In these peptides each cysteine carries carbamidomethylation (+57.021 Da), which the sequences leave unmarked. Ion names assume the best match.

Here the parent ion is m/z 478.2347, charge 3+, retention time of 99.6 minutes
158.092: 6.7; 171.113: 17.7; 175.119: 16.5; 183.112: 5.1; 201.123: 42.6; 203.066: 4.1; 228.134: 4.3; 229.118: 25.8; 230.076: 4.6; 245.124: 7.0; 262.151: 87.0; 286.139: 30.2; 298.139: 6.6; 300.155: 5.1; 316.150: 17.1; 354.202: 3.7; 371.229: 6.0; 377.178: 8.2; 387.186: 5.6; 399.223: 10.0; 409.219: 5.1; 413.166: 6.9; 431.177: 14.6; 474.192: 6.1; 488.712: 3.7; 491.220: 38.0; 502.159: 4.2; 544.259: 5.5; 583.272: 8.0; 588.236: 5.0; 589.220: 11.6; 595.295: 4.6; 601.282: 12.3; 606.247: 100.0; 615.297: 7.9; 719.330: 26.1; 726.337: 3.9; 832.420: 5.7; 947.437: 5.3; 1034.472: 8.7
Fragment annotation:
- y1, 175.119
- y2, 262.151
- y3, 377.178
- y4, 491.220
- y5, 606.247
- y6, 719.330
- y7, 832.420
- y8, 947.437
- y9, 1034.472
- b2, 171.113
- b3, 286.139
- b4, 399.223
- b6, 601.282
- y1-NH3, 158.092
- y2-NH3, 245.124
- y4-NH3, 474.192
- y5-H2O, 588.236
- y5-NH3, 589.220
- b6-H2O, 583.272
- a4, 371.229
- int. LS-H2O, 183.112
- int. LS, 201.123
- int. SD, 203.066
- int. DL, 229.118
- int. DN, 230.076
- int. DLS-H2O, 298.139
- int. DLS, 316.150
- int. DLSD, 431.177
Best match: AVDLSDLIDNDSR
Confidence: 99%
Formula: C58H97N17O25; Theoretical neutral mass: 1431.6842 Da; Precursor error: -1.3 ppm; Cleavages seen: 11 of 12; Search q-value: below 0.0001; Source protein: Ubiquinol-cytochrome c reductase iron-sulfur subunit (petA, Q5LX56); Observed mass: 1431.682 Da

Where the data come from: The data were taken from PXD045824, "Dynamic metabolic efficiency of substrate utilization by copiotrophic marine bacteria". Organisms in this study: Alteromonas macleodii and Ruegeria pomeroyi DSS-3. The sample: strain: DSS-3; material: cells; medium: acetate. Proteolysis was carried out with trypsin. Acquisition instrument: Orbitrap Fusion.